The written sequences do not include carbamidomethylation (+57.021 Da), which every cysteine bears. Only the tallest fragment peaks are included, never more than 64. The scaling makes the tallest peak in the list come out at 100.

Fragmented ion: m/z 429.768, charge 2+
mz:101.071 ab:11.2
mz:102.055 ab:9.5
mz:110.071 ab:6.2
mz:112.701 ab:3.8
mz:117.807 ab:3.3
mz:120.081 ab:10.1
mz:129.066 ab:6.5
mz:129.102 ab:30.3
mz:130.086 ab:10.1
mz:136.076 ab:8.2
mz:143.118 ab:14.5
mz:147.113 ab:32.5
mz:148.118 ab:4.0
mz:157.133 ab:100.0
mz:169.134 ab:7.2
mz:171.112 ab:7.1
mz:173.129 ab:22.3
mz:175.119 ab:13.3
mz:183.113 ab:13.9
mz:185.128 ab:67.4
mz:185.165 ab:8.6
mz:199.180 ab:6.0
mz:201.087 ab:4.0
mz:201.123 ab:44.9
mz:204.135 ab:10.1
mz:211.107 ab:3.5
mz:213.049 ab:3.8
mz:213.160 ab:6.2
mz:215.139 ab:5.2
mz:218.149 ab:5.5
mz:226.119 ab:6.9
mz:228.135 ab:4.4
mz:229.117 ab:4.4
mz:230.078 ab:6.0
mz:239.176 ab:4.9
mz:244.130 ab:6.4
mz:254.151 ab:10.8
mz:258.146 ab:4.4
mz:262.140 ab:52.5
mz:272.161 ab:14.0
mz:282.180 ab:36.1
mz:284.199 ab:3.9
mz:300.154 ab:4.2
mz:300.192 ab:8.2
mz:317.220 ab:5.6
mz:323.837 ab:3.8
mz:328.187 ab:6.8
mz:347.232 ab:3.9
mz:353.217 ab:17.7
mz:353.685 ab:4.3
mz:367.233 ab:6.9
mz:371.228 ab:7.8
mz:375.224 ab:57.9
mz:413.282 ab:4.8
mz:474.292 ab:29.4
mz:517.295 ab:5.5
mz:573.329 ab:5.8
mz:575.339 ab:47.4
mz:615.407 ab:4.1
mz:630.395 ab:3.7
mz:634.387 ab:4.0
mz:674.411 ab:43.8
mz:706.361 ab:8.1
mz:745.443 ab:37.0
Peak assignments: 147.113 is y1 +K, 262.140 is y2 +D, 375.224 is y3 +L, 474.292 is y4 +V, 575.339 is y5 +T, 674.411 is y6 +V, 745.443 is y7 +A, 185.128 is b2 +LA, 284.199 is b3 +V, 129.102 is y1-H2O, 130.086 is y1-NH3, 244.130 is y2-H2O, 367.233 is b4-H2O, 157.133 is a2, 143.118 is int(AV-CO), 171.112 is int(AV), 173.129 is int(VT-CO), 183.113 is int(VT-H2O), 185.165 is int(VL-CO), 201.123 is int(VT), 213.160 is int(VL), 229.117 is int(LD), 254.151 is int(AVT-H2O), 272.161 is int(AVT), 282.180 is int(VTV-H2O), 300.192 is int(VTV), 328.187 is int(VLD), 371.228 is int(AVTV)
Possible peptides:
1. LAVTVLDK (confidence 0.99)
PTMs: none | Theoretical neutral mass: 857.5222 Da | Source protein: Beta-ketoacyl-[acyl-carrier-protein] synthase III (fabH, Q1LKL9) | Position in protein: 248-255 | Species: Cupriavidus metallidurans | Observed mass: 857.521 Da | Residues the ladder does not order: none

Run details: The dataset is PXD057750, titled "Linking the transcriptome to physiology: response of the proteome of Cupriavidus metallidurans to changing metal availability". Organism: Cupriavidus metallidurans CH34. The sample: medium: Tris-buffered mineral salt medium with sodium gluconate. Enzymatic digestion was performed using trypsin. Instrument and fragmentation method: Orbitrap Exploris 480, HCD.